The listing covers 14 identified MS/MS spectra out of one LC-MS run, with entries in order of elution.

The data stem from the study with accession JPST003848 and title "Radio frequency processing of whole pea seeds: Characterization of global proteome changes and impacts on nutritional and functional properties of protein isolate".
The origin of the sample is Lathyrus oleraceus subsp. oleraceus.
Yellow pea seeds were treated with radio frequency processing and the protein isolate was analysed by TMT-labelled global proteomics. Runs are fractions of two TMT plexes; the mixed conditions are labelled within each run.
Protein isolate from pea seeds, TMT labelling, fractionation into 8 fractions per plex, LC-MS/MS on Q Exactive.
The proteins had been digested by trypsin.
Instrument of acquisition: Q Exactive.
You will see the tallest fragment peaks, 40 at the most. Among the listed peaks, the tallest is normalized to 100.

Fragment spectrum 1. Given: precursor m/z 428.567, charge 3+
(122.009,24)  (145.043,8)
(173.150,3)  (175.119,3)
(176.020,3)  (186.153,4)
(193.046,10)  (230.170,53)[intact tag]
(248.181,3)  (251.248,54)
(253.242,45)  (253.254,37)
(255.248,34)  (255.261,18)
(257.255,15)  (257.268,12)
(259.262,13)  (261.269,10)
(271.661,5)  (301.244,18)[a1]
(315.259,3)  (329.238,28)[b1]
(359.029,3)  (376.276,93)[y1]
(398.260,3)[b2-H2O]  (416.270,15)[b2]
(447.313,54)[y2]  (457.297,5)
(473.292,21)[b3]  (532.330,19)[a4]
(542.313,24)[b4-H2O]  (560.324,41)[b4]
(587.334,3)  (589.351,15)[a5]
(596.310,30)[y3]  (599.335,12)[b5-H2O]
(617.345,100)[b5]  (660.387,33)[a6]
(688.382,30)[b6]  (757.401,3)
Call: [+229.1629]-VSGSGAC[+45.9877]AK[+229.1629] (strong, 90%)

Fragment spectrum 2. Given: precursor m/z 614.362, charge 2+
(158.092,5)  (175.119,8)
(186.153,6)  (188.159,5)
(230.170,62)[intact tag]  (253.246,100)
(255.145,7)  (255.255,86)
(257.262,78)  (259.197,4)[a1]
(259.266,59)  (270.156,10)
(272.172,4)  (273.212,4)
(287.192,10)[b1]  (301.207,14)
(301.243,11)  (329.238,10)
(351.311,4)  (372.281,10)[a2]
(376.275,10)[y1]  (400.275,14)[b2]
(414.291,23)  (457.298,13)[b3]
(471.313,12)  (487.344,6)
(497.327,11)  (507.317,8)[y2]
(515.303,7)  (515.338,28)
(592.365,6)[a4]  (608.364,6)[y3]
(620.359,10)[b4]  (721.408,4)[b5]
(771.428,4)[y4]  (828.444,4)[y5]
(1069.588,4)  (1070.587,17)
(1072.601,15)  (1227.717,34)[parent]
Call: [+229.1629]-GLGYTMK[+229.1629] (strong, 90%)

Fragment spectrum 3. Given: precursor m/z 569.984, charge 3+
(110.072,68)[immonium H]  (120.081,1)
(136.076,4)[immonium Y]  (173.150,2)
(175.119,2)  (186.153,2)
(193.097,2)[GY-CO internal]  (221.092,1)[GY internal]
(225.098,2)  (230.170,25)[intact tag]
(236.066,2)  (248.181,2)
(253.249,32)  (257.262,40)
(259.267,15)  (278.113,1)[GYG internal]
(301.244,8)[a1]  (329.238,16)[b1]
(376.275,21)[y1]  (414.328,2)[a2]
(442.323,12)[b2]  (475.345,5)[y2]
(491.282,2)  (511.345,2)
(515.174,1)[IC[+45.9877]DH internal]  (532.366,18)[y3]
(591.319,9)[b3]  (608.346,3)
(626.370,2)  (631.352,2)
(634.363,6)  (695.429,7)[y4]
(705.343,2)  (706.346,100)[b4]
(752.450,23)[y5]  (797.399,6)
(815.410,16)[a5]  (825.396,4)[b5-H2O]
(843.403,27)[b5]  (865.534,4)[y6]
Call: [+229.1629]-VIC[+45.9877]DHLGYGVK[+229.1629] (strong, 90%)

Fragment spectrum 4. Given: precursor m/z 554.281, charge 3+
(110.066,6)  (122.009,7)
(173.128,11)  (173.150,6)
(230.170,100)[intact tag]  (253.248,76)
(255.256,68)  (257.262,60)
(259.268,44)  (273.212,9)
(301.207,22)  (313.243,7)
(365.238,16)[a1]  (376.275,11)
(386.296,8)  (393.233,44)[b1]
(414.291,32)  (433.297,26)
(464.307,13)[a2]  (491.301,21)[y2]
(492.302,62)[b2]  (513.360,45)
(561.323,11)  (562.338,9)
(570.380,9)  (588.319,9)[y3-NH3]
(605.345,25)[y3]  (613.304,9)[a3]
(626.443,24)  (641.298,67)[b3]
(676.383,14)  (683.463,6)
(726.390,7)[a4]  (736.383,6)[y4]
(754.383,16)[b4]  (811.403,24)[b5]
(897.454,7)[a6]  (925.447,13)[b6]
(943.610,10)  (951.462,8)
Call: [+229.1629]-YVC[+45.9877]LGNMNK[+229.1629]D (strong, 90%)

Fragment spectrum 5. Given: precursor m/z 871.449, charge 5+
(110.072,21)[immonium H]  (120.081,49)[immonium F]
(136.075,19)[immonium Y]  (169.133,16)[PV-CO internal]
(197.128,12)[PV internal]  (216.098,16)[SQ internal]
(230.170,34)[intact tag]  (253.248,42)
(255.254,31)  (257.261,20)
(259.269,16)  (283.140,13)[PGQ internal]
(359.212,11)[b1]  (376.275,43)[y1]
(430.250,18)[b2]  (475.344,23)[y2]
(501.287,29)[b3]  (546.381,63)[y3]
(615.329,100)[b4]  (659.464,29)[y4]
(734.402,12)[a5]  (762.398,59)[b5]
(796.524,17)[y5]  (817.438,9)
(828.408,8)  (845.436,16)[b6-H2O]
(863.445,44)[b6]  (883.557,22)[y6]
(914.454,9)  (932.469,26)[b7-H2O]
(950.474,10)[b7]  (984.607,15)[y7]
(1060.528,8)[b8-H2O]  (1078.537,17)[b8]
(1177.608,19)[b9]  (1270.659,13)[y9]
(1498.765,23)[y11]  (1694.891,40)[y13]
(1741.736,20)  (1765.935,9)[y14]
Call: [+229.1629]-EAANFTSQVIIM[+15.9949]NHPGQIGNGYAPVLDC[+45.9877]HTSHIAVK[+229.1629] (strong, 90%)

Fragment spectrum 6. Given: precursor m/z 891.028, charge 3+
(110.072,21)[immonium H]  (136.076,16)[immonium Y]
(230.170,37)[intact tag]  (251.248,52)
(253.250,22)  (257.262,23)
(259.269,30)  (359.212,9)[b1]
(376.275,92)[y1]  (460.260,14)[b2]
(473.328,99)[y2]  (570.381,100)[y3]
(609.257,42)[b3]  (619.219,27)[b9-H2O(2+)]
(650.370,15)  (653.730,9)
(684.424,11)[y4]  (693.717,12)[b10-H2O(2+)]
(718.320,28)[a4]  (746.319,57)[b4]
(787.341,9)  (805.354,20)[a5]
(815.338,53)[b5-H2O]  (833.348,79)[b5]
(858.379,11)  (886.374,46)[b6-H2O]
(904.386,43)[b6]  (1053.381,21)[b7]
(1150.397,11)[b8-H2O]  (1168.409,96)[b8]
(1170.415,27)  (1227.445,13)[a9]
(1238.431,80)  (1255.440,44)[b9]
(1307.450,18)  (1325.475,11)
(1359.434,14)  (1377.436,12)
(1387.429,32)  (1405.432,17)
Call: [+229.1629]-ETC[+45.9877]HSAC[+45.9877]DSC[+45.9877]IC[+45.9877]AYSNPPK[+229.1629] (strong, 90%)

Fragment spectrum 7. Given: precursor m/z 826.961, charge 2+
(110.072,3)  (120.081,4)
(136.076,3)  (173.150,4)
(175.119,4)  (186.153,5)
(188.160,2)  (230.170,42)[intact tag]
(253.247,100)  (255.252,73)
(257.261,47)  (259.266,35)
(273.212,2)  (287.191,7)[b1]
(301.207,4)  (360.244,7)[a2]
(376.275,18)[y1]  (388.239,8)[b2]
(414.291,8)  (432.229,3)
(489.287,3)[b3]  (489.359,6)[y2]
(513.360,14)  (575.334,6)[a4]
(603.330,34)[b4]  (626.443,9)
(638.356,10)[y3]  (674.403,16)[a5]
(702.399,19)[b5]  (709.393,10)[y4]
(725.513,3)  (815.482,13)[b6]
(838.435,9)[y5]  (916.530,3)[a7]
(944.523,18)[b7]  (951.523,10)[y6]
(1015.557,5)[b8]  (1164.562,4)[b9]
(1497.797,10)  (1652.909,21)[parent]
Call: [+229.1629]-GTTNVLEAC[+45.9877]LK[+229.1629] (strong, 90%)

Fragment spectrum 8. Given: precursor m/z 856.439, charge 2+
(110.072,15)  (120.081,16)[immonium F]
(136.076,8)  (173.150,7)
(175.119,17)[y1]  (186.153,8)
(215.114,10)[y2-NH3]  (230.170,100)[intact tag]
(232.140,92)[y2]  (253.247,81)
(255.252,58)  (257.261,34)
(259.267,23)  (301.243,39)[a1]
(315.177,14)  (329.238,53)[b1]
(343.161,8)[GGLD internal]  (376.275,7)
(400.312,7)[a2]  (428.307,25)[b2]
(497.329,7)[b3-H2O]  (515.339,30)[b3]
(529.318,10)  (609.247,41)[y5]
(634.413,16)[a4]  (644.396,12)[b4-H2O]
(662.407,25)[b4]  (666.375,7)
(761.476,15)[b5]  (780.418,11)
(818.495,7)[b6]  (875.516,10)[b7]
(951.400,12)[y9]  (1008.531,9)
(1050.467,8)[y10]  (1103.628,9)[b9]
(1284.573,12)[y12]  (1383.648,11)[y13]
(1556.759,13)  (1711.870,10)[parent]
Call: [+229.1629]-VVSFVGGLDLC[+45.9877]DGR (strong, 90%)

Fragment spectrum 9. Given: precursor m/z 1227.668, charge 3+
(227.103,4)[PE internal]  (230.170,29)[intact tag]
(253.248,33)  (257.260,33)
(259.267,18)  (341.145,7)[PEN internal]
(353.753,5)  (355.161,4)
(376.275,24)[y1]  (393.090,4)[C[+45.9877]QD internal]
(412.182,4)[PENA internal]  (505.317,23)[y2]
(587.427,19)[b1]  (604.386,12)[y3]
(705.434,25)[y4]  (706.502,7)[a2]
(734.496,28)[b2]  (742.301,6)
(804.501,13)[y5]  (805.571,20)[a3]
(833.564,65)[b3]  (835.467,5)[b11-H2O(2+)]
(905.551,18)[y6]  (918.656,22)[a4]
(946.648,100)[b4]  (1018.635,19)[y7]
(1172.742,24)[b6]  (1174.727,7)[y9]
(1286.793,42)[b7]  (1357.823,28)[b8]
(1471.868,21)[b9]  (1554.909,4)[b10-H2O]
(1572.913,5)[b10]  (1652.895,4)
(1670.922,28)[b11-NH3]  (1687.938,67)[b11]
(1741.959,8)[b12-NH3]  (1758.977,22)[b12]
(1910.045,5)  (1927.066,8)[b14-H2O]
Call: [+229.1629]-K[+229.1629]FVLPENANTDAVSAVC[+45.9877]QDGVLTVTVEK[+229.1629] (strong, 90%)

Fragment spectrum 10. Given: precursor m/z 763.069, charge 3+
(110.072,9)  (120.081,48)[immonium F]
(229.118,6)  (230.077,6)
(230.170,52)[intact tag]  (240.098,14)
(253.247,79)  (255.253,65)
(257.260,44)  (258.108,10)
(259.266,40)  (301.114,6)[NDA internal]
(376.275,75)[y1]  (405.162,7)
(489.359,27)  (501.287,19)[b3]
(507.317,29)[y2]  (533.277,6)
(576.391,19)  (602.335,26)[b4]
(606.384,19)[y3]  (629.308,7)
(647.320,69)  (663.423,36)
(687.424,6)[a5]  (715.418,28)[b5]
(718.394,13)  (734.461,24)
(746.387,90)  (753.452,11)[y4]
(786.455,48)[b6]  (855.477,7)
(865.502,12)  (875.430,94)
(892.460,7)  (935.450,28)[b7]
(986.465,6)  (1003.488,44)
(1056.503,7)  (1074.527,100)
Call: [+229.1629]-GVDTIAC[+45.9877]ISVNDAFVMK[+229.1629] (strong, 90%)
Further peaks fit a co-eluting peptide: [+229.1629]-DSTNVEQAFMAMASSIK[+229.1629] (3+, m/z 763.40): 489.359 (y2); 533.277 (b3); 576.391 (y3); 647.320 (b4); 663.423 (y4); 734.461 (y5); 746.387 (b5); 865.502 (y6); 875.430 (b6); 1003.488 (b7); 1074.527 (b8)

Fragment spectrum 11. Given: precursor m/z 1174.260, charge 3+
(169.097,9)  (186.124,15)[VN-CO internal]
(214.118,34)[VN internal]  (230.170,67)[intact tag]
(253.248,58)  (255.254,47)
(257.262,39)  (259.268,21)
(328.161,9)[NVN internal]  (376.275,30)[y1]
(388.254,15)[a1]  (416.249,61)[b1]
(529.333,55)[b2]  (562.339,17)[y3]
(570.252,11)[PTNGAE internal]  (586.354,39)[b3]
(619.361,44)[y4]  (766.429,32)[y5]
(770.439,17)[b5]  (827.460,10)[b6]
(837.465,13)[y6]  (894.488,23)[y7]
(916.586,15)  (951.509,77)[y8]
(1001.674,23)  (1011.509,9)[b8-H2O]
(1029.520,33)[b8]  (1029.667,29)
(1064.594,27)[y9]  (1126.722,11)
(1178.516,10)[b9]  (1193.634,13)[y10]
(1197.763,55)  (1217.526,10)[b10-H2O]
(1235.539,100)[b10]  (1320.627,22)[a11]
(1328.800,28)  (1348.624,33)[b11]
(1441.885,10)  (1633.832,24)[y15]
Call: [+229.1629]-WIGPSGSDC[+45.9877]GIVNVNIPTNGAEIGGAFGGEK[+229.1629] (strong, 90%)

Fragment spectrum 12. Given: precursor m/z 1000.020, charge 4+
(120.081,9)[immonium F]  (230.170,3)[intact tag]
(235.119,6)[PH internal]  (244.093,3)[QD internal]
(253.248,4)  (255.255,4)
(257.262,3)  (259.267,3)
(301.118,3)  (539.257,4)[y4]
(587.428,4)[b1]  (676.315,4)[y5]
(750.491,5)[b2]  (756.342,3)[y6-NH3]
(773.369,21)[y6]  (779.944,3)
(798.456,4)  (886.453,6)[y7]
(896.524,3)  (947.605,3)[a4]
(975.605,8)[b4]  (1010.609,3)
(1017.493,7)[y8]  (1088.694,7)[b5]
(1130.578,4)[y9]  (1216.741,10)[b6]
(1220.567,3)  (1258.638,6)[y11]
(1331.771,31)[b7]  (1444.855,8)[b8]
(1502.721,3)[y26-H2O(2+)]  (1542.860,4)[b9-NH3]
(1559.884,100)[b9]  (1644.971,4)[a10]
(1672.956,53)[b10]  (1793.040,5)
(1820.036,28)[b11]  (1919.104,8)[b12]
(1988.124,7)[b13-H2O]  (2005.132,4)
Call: [+229.1629]-K[+229.1629]YPQLQDLDLFVSC[+45.9877]VEINEGALMLPHYNSR (strong, 90%)

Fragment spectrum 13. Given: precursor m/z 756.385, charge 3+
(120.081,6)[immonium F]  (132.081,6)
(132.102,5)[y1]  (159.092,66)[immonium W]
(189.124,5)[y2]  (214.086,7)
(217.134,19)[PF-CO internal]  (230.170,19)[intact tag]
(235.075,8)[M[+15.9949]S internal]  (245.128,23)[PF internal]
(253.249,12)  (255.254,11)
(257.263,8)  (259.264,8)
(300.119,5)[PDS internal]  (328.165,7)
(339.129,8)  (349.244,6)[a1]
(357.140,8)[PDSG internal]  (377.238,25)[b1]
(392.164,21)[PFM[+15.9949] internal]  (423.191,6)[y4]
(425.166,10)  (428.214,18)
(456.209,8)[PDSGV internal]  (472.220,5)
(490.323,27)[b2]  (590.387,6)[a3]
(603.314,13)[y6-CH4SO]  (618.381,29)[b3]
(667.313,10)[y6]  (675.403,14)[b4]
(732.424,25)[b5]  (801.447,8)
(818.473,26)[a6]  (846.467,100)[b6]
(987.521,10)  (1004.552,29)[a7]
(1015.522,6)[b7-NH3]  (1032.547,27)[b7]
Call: [+229.1629]-FLQGGNWIPDSGVPFM[+15.9949]SGI (very strong, 99%)

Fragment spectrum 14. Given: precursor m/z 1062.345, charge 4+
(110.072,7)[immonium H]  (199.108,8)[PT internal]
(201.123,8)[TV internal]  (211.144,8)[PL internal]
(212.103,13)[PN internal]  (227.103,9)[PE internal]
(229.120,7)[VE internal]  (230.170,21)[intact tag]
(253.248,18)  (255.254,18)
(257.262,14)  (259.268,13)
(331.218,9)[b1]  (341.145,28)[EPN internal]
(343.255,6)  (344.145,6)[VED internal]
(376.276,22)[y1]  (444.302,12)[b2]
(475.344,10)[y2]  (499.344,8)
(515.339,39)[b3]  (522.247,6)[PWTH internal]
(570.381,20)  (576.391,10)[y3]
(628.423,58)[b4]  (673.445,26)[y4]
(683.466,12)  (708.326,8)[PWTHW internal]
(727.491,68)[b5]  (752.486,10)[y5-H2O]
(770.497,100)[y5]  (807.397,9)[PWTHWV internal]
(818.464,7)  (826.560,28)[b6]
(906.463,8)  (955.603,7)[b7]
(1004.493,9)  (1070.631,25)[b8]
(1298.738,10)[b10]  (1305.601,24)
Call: [+229.1629]-TLAIVVEDIDAPEPNEPLVPWTHWVVVNIPPTVK[+229.1629] (strong, 90%)